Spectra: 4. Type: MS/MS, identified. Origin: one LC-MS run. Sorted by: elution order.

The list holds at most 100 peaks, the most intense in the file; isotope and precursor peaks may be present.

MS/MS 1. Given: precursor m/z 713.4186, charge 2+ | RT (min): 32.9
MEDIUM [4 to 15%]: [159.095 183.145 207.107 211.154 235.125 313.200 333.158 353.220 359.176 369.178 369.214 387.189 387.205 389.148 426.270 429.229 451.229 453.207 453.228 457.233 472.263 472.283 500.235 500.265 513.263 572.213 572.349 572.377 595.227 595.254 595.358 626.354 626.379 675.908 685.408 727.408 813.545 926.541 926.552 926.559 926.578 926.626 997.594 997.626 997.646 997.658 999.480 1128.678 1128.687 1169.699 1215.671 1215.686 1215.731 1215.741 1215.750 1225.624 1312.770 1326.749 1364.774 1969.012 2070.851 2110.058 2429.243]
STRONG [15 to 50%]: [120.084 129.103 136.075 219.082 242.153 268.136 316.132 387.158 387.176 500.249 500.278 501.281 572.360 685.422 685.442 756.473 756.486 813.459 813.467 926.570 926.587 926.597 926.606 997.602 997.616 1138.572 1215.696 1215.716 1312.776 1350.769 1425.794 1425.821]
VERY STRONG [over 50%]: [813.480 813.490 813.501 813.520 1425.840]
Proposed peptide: IPSMAIGAIAGRIVG (high, 99%)
Modifications: none | Explained intensity: 20% | Backbone bonds with an ion: 11 of 14 | Taxon: Homo sapiens | Residues whose order the peaks leave open: A10-I13
Fragment ions: 572.349 = y6, 685.442 = y7, 756.473 = y8, 813.490 = y9, 926.578 = y10, 997.616 = y11, 1128.678 = y12, 1215.686 = y13, 1312.770 = y14, 429.229 = b4, 500.249 = b5, 626.354 = b13++, 1350.769 = b14, 675.908 = b14++, 183.145 = a2, 472.263 = a5, 1425.821 = prec

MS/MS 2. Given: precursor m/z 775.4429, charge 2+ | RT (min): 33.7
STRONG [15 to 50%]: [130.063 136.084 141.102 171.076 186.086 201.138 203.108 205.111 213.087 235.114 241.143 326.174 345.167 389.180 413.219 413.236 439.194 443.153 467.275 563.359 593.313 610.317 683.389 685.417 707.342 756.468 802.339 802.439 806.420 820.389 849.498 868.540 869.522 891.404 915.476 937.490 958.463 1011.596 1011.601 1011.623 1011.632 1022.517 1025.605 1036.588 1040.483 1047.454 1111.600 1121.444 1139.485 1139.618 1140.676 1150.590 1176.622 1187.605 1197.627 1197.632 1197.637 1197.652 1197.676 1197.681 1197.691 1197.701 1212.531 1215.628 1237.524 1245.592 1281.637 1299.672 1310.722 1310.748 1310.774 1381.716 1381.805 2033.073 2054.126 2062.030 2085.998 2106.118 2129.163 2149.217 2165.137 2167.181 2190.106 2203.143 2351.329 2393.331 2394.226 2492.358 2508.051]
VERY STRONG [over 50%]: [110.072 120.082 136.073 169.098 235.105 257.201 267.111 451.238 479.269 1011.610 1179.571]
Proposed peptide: APALGEAALAALARGTP (fairly high, 90%)
Modifications: none | Explained intensity: 12% | Backbone bonds with an ion: 9 of 16 | Taxon: Homo sapiens | Residues whose order the peaks leave open: A1-P2, A11-P17
Fragment ions: 685.417 = y7, 756.468 = y8, 869.522 = y9, 1011.596 = y11, 1140.676 = y12, 1197.652 = y13, 1310.748 = y14, 1381.805 = y15, 169.098 = b2, 610.317 = b7, 413.219 = y4-NH3, 141.102 = a2

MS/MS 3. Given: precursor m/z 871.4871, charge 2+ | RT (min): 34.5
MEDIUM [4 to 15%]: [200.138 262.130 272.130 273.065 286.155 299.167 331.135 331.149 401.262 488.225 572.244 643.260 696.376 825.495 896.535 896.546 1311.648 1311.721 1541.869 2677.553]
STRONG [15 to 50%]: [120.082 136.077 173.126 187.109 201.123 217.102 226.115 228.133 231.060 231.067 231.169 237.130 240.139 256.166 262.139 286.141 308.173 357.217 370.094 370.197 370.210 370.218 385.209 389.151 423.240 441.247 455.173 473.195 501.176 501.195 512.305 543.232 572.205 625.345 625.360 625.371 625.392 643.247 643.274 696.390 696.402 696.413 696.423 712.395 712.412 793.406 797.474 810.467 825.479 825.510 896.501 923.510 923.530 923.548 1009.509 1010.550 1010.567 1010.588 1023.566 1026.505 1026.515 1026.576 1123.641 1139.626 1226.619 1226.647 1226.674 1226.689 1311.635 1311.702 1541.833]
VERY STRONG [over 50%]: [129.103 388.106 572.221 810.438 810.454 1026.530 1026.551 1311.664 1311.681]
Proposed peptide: VTPGSKAALANLCIGDVI (fairly high, 90%)
Modifications: none | Explained intensity: 11% | Backbone bonds with an ion: 8 of 17 | Taxon: Homo sapiens | Residues whose order the peaks leave open: V1-T2, P3-A8, I14-D16, V17-I18
Fragment ions: 231.169 = y2, 1541.833 = y16, 201.123 = b2, 712.395 = b8, 825.479 = b9, 896.501 = b10, 1010.567 = b11, 1123.641 = b12, 1226.647 = b13, 385.209 = y4-H2O, 173.126 = a2, 797.474 = a9

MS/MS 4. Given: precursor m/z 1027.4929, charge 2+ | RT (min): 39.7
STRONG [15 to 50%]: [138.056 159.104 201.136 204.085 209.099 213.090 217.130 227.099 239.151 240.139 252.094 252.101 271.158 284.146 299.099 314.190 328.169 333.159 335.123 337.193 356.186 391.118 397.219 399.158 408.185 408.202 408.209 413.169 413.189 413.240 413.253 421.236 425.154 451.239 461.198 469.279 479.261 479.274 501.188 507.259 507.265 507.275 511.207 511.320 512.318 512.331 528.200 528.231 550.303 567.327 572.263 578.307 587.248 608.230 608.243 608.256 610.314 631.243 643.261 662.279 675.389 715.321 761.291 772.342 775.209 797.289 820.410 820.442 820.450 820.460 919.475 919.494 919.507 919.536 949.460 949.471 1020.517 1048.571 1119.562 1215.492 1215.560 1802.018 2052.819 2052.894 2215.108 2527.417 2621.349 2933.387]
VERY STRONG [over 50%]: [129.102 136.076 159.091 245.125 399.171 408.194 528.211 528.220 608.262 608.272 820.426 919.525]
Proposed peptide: DPWEPFYVAGGKVPTFDE (high, 99%)
Modifications: none | Explained intensity: 17% | Backbone bonds with an ion: 9 of 17 | Taxon: Homo sapiens | Residues whose order the peaks leave open: D1-P2, P5-F6, G10-V13, T15-E18
Fragment ions: 511.207 = y4, 608.256 = y5, 949.460 = y9, 1020.517 = y10, 1119.562 = y11, 213.090 = b2, 399.171 = b3, 528.211 = b4, 772.342 = b6, 715.321 = b13-NH3++, 136.076 = immonium Y, 159.091 = immonium W

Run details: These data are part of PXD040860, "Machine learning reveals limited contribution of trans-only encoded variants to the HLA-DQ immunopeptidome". Sample from Homo sapiens. Recorded for this sample: run type: fraction series; strain: IHW09090; material: HLA-homozygous B lymphoblastoid cells; medium: RPMI with 15% fetal bovine serum and sodium pyruvate; extract: HLA-DQ-bound peptides (SPVL3 antibody affinity eluate); fraction: RP-HPLC fraction 25. No protease was added before measurement. Instrument = TripleTOF 5600.